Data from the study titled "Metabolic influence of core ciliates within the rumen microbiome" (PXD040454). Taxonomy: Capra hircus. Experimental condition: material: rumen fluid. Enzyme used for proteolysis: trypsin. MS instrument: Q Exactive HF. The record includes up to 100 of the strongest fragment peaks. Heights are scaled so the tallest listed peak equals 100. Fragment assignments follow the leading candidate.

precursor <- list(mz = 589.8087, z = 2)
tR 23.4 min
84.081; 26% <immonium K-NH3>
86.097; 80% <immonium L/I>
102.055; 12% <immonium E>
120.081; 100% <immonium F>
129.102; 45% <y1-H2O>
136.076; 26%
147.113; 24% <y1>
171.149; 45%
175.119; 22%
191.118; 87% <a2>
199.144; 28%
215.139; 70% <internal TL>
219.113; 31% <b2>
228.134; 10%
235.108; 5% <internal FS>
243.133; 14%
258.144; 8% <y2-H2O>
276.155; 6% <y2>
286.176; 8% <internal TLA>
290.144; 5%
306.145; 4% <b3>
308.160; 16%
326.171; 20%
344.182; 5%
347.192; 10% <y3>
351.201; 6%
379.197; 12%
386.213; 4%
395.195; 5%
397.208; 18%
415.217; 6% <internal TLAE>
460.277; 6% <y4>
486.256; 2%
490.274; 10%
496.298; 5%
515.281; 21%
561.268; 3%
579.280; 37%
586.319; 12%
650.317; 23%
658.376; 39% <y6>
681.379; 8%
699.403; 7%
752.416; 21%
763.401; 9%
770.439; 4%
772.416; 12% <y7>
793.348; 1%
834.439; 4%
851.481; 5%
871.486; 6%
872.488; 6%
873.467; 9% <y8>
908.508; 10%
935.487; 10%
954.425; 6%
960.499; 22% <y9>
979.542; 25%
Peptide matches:
* AFSTNPTLAEK - 99%
PTMs: none; Theoretical neutral mass: 1177.5979 Da; Intensity explained: 56%; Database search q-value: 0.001; Stretches of unproven order: A1-F2, P6-T7